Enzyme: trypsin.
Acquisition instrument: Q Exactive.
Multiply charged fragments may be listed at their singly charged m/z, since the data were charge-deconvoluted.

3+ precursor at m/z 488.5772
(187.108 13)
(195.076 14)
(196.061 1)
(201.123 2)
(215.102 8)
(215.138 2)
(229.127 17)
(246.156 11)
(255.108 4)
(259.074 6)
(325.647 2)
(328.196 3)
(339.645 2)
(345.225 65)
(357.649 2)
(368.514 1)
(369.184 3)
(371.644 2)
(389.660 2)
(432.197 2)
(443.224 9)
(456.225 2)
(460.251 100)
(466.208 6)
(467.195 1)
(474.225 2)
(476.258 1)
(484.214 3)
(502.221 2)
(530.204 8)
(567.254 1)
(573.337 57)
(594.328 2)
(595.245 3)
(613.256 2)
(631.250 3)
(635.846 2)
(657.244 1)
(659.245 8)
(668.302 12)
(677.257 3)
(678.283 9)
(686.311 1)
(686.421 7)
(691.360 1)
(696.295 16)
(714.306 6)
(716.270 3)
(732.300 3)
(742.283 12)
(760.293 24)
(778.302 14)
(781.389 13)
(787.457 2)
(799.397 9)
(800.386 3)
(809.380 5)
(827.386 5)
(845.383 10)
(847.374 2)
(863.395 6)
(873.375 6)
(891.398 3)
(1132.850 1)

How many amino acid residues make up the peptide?
12 amino acid residues.

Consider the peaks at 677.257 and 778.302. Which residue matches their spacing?
The gap comes to 101.045. The residue that fits is threonine (T), residue mass 101.048.

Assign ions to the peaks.
246.156 y2 +AR | 345.225 y3 +V | 460.251 y4 +D | 573.337 y5 +I | 686.421 y6 +L | 787.457 y7 +T | 594.328 y10++ +DRE | 677.257 b5 | 778.302 b6 +T | 389.660 b6++ | 891.398 b7 +L | 229.127 y2-NH3 | 328.196 y3-NH3 | 443.224 y4-NH3 | 259.074 b2-H2O | 484.214 b4-CH4SO | 530.204 b4-H2O | 613.256 b5-CH4SO | 659.245 b5-H2O | 714.306 b6-CH4SO | 760.293 b6-H2O | 827.386 b7-CH4SO | 873.375 b7-H2O | 863.395 a7 | 187.108 int. DV-CO | 215.102 int. DV | 215.138 int. TL

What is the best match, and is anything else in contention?
EM(+15.99)DRETLIDVAR (almost certain, 99%)

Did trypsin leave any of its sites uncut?
The sequence shows 1: after R4.

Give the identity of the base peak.
You are looking at y4 at m/z 460.251, which corresponds to the last 4 residues (DVAR), charge 1+.

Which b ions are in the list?
b5, b6 and b7.